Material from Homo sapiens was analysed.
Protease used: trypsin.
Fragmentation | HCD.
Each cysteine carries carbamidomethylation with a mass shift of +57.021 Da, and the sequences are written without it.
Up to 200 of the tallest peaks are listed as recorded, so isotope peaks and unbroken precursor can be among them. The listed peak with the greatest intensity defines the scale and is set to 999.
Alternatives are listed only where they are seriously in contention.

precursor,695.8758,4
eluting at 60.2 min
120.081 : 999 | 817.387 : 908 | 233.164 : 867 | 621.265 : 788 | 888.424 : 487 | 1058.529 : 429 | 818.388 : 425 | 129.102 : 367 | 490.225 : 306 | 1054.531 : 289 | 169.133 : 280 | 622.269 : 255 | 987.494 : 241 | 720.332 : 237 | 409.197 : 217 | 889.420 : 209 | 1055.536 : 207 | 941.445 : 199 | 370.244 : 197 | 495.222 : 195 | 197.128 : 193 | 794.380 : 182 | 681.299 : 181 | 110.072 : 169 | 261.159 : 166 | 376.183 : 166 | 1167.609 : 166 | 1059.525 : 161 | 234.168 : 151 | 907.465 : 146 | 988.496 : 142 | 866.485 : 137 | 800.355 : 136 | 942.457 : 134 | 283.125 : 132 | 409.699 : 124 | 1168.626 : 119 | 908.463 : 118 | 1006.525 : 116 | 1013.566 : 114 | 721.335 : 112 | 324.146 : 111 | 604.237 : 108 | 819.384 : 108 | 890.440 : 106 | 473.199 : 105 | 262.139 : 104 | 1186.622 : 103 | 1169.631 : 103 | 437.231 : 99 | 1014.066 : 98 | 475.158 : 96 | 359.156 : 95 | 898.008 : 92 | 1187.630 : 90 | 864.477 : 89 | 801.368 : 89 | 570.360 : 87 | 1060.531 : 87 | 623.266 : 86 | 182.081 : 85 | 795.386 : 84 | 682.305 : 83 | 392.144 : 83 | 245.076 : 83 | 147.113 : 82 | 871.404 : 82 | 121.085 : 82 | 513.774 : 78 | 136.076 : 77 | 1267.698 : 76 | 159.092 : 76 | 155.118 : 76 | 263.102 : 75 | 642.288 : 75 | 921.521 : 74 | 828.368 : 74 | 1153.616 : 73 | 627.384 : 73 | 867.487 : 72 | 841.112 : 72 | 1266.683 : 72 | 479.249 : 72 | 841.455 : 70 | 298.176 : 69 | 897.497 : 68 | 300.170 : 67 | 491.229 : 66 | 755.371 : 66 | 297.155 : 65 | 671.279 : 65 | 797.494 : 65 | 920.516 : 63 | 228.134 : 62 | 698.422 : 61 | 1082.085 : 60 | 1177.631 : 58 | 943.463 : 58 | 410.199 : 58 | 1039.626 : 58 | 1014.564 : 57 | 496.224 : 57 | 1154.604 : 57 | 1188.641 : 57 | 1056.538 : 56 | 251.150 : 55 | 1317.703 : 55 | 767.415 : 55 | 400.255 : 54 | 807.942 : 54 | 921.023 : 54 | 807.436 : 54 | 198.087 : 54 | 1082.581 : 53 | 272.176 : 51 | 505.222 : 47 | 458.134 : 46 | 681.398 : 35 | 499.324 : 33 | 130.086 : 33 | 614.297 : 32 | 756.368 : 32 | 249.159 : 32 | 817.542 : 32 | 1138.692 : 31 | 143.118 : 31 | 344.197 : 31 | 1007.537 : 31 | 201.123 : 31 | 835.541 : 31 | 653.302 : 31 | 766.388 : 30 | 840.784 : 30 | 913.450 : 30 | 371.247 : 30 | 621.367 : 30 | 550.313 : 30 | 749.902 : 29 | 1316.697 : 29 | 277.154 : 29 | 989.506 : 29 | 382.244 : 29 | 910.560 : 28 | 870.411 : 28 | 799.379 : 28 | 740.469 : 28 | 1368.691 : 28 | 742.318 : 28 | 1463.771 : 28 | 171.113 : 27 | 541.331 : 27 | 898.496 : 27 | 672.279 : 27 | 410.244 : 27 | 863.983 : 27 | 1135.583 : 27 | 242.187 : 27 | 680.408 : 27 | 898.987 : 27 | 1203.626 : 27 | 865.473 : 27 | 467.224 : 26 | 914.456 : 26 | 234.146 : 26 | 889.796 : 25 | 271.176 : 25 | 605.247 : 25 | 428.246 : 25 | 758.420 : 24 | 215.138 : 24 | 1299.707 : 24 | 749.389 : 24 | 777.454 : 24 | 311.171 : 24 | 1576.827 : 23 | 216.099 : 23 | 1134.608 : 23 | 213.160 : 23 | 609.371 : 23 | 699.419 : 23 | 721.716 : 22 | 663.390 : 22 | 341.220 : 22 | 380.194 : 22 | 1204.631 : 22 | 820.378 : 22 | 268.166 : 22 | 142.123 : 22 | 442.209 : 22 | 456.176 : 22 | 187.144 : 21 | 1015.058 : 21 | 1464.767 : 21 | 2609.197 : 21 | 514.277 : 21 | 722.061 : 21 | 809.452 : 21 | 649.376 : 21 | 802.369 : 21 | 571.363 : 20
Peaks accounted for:
mz,ion
147.113,y1+
262.139,y2+
490.225,y4+
621.265,y5+
720.332,y6+
817.387,y7+
409.197,y7++
888.424,y8+
987.494,y9+
1058.529,y10+
1186.622,y11+
1299.707,y12+
807.436,y15++
863.983,y16++
920.516,y17++
1013.566,y18++
1082.085,y19++
840.784,y22+++
889.796,y23+++
261.159,b2+
376.183,b3+
505.222,b4+
755.371,b6+
941.445,b7+
1054.531,b8+
1167.609,b9+
1266.683,b10+
897.497,b15++
1317.703,b23++
129.102,y1-H2O+
130.086,y1-NH3+
359.156,y3-NH3+
473.199,y4-NH3+
604.237,y5-NH3+
799.379,y7-H2O+
800.355,y7-NH3+
870.411,y8-H2O+
871.404,y8-NH3+
749.389,y14-NH3++
1463.771,b12-H2O+
233.164,a2+
913.450,a7+
143.118,int(AV-CO)
169.133,int(PV-CO)
171.113,int(AV)
197.128,int(PV)
198.087,int(QS-H2O)
201.123,int(SL)
213.160,int(IV)
216.099,int(QS)
228.134,int(VQ)
242.187,int(LK)
245.076,int(DE)
251.150,int(IH)
263.102,int(FD)
268.166,int(VAP)
272.176,int(WI-CO)
300.170,int(WI)
324.146,int(HW)
341.220,int(IVQ)
370.244,int(KAVA)
380.194,int(EIH)
392.144,int(FDE)
400.255,int(SLKA)
428.246,int(IVQS)
437.231,int(IHW)
442.209,int(PVMN)
475.158,int(MNND)
495.222,int(DEIH)
550.313,int(IHWI)
671.279,int(PVMNND)
110.072,imm(H)
120.081,imm(F)
159.092,imm(W)
121.085,imm(F) M+1
234.168,a2+ M+1
371.247,int(KAVA) M+1
409.699,y7++ M+1
410.199,y7++ M+2
491.229,y4+ M+1
496.224,int(DEIH) M+1
622.269,y5+ M+1
672.279,int(PVMNND) M+1
721.335,y6+ M+1
756.368,b6+ M+1
807.942,y15++ M+1
818.388,y7+ M+1
819.384,y7+ M+2
841.112,y22+++ M+1
889.420,y8+ M+1
914.456,a7+ M+1
921.023,y17++ M+1
921.521,y17++ M+2
988.496,y9+ M+1
989.506,y9+ M+2
1014.066,y18++ M+1
1014.564,y18++ M+2
1015.058,y18++ M+3
1055.536,b8+ M+1
1056.538,b8+ M+2
1059.525,y10+ M+1
1060.531,y10+ M+2
1082.581,y19++ M+1
1187.630,y11+ M+1
1188.641,y11+ M+2
1267.698,b10+ M+1
1464.767,b12-H2O+ M+1
What it could be:
* LFDEIHWIIVQSLKAVAPVMNNDK, 99%
Formula: C128H202N32O35S
Calculated mass: 2779.4731 Da
Mass error: +0.4 ppm
Explained intensity: 74%
Backbone bonds with an ion: 21 of 23